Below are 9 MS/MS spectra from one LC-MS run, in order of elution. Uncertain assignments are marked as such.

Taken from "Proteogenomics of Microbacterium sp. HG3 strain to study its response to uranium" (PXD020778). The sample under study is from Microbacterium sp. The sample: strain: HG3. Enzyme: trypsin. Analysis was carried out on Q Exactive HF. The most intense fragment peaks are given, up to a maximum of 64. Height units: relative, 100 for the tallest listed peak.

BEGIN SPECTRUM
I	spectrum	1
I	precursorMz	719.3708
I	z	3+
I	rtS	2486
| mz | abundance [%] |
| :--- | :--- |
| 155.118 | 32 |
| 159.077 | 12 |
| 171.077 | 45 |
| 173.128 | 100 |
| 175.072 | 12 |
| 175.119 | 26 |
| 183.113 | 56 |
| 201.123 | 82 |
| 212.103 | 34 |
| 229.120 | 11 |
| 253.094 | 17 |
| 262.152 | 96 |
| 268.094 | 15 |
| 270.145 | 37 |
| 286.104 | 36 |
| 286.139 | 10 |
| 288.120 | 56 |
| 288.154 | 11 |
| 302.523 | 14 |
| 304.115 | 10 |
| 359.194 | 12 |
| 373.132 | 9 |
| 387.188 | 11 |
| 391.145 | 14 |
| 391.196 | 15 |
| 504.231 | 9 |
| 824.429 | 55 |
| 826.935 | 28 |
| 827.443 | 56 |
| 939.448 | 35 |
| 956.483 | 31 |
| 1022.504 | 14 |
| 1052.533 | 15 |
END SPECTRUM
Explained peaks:
175.119: y1
262.152: y2
391.196: y3
826.935: y14++
201.123: b2
288.154: b3
504.231: b5
956.483: b9
183.113: b2-H2O
270.145: b3-H2O
939.448: b9-NH3
173.128: a2
175.072: internal SS
212.103: internal PN
286.104: internal STD-H2O
304.115: internal STD
391.145: internal SSTD
Best candidate: LSSTDPNLQNIPVRTEESR
Probability: 0.90

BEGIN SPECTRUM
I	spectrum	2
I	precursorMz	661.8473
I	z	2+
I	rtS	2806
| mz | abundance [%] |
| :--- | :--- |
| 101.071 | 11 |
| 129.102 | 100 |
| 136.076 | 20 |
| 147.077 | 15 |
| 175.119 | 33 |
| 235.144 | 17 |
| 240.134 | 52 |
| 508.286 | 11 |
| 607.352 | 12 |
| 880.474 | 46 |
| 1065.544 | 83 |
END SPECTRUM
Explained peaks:
175.119: y1
508.286: y4
607.352: y5
880.474: y7
1065.544: y9
240.134: b2-H2O
101.071: immonium Q
Best candidate: EKGQSWVSFVR
Probability: 0.99

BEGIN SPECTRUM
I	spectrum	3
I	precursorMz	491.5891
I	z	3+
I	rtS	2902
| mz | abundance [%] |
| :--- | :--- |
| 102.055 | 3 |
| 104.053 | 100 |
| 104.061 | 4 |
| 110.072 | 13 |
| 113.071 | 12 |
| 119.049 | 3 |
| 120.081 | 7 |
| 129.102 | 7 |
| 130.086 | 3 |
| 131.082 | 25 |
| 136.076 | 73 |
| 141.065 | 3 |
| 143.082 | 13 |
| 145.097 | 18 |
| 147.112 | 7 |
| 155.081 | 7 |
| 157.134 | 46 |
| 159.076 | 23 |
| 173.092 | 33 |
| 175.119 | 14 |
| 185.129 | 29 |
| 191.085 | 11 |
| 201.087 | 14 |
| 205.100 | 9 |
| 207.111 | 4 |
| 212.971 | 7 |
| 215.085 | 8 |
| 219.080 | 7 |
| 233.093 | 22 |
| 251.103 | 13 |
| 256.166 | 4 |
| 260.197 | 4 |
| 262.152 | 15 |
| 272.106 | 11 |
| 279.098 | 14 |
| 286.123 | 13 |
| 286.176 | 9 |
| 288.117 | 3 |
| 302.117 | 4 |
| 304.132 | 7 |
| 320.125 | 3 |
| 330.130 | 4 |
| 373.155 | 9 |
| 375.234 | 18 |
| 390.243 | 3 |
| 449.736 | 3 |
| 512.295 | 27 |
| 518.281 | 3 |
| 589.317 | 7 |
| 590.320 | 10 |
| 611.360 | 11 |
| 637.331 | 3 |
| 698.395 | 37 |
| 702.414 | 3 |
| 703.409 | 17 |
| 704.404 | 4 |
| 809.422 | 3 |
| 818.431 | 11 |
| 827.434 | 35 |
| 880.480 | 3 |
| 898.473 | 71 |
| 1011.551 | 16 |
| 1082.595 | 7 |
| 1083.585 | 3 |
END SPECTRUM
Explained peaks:
175.119: y1
262.152: y2
375.234: y3
512.295: y4
611.360: y5
698.395: y6
827.434: y7
898.473: y8
449.736: y8++
1011.551: y9
1082.595: y10
159.076: b2
809.422: y7-H2O
880.480: y8-H2O
141.065: b2-H2O
272.106: b3-H2O
373.155: b4-H2O
131.082: a2
145.097: internal TA-CO
155.081: internal TA-H2O
157.134: internal AI-CO
173.092: internal TA
185.129: internal AI
191.085: internal SM-CO
201.087: internal AE
205.100: internal MT-CO
215.085: internal MT-H2O
219.080: internal SM
233.093: internal MT
256.166: internal AIA
286.123: internal MTA-H2O
286.176: internal TAI
288.117: internal AES
302.117: internal SMT-H2O
304.132: internal MTA
320.125: internal SMT
102.055: immonium E
104.053: immonium M
110.072: immonium H
Best candidate: ASMTAIAESVHISR
Probability: 0.99

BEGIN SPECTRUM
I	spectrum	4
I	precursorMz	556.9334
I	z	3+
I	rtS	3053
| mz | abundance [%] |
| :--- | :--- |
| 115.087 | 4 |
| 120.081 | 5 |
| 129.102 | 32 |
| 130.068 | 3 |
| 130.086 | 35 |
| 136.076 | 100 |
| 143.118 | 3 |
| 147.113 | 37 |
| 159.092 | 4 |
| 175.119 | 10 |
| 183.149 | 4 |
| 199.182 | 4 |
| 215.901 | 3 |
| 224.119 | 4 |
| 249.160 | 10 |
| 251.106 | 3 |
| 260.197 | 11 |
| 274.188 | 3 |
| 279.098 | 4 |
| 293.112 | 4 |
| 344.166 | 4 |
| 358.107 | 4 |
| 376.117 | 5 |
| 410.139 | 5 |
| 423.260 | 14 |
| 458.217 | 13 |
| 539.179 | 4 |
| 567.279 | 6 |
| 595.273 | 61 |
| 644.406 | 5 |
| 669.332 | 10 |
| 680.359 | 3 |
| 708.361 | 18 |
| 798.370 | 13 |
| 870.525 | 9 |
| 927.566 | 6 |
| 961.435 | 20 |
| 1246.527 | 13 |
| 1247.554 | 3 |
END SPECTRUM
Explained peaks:
147.113: y1
260.197: y2
423.260: y3
669.332: y5
798.370: y6
961.435: y7
458.217: b3
595.273: b4
708.361: b5
1246.527: b9
129.102: y1-H2O
130.086: y1-NH3
567.279: a4
680.359: a5
279.098: internal DY
293.112: internal YE
358.107: internal EMD-H2O
376.117: internal EMD
410.139: internal MDY
539.179: internal YEMD
136.076: immonium Y
159.092: immonium W
Best candidate: WRDHLYEMDYLK
Probability: 0.99

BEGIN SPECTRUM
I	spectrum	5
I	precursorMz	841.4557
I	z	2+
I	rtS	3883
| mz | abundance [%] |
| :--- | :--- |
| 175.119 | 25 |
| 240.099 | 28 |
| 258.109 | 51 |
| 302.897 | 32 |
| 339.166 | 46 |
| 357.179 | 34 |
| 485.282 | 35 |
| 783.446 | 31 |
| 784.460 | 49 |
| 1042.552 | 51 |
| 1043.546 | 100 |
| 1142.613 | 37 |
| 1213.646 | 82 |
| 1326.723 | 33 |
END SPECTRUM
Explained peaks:
175.119: y1
485.282: y4
783.446: y8
1042.552: y10
258.109: b2
357.179: b3
240.099: b2-H2O
339.166: b3-H2O
Best candidate: EQVLAVC[Carbamidomethyl]VGVAAPVNR
Probability: 0.90

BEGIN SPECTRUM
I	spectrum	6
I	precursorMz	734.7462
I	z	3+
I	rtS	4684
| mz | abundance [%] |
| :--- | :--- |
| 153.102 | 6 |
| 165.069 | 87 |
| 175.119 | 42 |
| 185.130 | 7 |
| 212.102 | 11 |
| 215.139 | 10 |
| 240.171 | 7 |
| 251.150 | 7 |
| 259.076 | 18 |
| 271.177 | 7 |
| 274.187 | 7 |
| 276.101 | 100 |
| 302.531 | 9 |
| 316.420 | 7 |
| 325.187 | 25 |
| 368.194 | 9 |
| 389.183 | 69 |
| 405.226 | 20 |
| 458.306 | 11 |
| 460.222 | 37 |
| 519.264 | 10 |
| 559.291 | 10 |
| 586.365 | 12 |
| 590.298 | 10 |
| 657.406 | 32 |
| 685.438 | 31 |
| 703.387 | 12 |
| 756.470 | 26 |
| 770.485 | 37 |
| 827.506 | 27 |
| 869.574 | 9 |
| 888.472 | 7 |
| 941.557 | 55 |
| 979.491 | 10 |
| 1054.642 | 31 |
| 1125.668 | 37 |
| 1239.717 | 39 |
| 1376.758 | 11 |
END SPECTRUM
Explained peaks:
175.119: y1
458.306: y4
685.438: y7
756.470: y8
827.506: y9
941.557: y10
1054.642: y11
1125.668: y12
1239.717: y13
1376.758: y14
276.101: b2
389.183: b3
460.222: b4
559.291: b5
271.177: y2-NH3
212.102: b2-CH4SO
259.076: b2-NH3
325.187: b3-CH4SO
185.130: internal LA
251.150: internal IH
405.226: internal PGIH
519.264: internal PGIHN
Best candidate: M[Oxidation]QLAVPGIHNAINAAGAVAVLR
Probability: 0.99

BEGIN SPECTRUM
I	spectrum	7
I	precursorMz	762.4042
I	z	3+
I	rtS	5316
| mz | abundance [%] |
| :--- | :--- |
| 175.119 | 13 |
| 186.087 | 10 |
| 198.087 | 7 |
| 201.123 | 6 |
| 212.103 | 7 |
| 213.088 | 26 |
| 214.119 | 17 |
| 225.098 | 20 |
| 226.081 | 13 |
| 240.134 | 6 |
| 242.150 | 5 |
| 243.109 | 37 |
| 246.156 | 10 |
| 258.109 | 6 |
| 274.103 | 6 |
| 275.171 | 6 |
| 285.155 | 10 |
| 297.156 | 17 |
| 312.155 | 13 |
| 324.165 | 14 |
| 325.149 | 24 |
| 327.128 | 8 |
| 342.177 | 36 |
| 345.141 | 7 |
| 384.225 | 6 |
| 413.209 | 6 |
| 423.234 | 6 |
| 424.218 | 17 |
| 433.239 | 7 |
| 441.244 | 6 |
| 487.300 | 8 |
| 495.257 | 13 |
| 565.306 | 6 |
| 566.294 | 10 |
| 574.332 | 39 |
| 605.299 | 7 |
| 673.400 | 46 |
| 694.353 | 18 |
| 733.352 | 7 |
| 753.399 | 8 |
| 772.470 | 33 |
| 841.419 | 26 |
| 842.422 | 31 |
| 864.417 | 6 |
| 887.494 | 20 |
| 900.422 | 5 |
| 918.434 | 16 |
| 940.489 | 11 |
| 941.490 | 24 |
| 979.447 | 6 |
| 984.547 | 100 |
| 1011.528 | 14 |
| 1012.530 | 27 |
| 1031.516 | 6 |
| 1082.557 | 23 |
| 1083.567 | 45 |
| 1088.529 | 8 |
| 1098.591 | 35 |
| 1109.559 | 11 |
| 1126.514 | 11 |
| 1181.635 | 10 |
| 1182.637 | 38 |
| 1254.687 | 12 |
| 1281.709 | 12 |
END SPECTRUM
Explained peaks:
175.119: y1
246.156: y2
487.300: y4
574.332: y5
673.400: y6
772.470: y7
887.494: y8
984.547: y9
1098.591: y10
1254.687: y12
201.123: b2
605.299: b6
733.352: b8
918.434: b10
1031.516: b11
1088.529: b12
941.490: y19-NH3++
240.134: b3-H2O
900.422: b10-H2O
186.087: internal GAG
258.109: internal GEA
274.103: internal SGE
312.155: internal PDV
327.128: internal NPD
345.141: internal SGEA
384.225: internal LGVN
Best candidate: LSGEAFGAGQLGVNPDVVSQIAR
Probability: 0.99
Likely interfering peptide: QNVVAAVFGGFSAGAK (2+), giving b2 243.109, y3 275.171, b3 342.177, y5 433.239, b4 441.244, y8 694.353, y9 841.419, y10 940.489, y11 1011.528, y12 1082.557, y13 1181.635

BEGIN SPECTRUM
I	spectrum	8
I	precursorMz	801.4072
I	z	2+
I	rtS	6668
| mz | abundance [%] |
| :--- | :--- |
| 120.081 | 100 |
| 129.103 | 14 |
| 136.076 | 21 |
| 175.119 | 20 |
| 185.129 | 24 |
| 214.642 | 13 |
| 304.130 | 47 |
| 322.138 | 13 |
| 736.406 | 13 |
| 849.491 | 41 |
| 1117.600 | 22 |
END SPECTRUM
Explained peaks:
175.119: y1
736.406: y6
849.491: y7
322.138: b3
1117.600: y10-CH4SO
304.130: b3-H2O
120.081: immonium F
Best candidate: SSFVNSMITSLLM[Oxidation]R
Probability: 0.90

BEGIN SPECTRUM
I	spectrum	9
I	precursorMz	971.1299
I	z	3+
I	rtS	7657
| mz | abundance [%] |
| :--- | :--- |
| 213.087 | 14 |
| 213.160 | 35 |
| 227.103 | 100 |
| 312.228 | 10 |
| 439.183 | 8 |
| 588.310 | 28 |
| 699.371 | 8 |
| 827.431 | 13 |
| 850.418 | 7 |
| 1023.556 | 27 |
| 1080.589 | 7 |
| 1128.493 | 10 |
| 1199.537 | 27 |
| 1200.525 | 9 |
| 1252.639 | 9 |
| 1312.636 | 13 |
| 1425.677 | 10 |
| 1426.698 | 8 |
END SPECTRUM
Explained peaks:
588.310: y5
850.418: y7
1128.493: y9
1199.537: y10
1312.636: y11
1425.677: y12
439.183: internal PEPD
Best candidate: SVPEPDPGAADELAHLLADYFDGEQVR
Probability: 0.60